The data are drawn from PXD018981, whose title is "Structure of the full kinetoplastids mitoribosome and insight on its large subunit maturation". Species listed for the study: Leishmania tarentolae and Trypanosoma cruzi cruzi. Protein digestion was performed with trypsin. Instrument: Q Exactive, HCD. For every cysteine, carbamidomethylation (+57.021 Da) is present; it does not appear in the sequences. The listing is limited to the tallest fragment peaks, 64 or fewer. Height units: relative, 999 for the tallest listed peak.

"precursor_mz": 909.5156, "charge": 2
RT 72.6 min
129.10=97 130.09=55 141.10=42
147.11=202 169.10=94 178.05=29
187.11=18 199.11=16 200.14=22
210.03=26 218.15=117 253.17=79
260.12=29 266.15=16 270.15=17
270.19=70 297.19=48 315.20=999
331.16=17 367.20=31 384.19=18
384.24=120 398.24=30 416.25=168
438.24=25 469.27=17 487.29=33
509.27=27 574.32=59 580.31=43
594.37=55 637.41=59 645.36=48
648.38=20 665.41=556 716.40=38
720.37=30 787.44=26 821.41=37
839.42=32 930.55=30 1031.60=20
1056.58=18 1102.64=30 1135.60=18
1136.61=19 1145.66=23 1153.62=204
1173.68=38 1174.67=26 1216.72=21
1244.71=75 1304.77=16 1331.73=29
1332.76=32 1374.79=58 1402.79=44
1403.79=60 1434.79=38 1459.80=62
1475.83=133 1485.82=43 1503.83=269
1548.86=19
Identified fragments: 147.11 -> y1; 218.15 -> y2; 315.20 -> y3; 416.25 -> y4; 487.29 -> y5; 574.32 -> y6; 645.36 -> y7; 716.40 -> y8; 787.44 -> y9; 1056.58 -> y12; 1153.62 -> y13; 1434.79 -> y16; 270.19 -> b2; 384.24 -> b3; 594.37 -> b5; 665.41 -> b6; 930.55 -> b9; 1031.60 -> b10; 1102.64 -> b11; 1173.68 -> b12; 1244.71 -> b13; 1402.79 -> b15; 1503.83 -> b16; 129.10 -> y1-18; 130.09 -> y1-17; 200.14 -> y2-18; 297.19 -> y3-18; 398.24 -> y4-18; 469.27 -> y5-18; 1135.60 -> y13-18; 253.17 -> b2-17; 648.38 -> b6-17; 1485.82 -> b16-18; 637.41 -> a6; 1216.72 -> a13; 1374.79 -> a15; 1475.83 -> a16; 141.10 -> int. AP-28; 169.10 -> int. AP; 199.11 -> int. TP; 260.12 -> int. SAT; 266.15 -> int. APP; 270.15 -> int. PAT; 331.16 -> int. ASAT; 438.24 -> int. PPATA; 509.27 -> int. PPATAA; 1136.61 -> y13-18+i; 1403.79 -> b15+i
Top hit: IRNPLAPPATAAASATPAK [secure]
Calculated monoisotopic mass: 1817.0159 Da
Cleavages seen: 15 of 18
Species: Leishmania tarentolae
Measured neutral mass: 1817.017 Da
Stretches of unproven order: I1-R2, P4-L5, P8-A9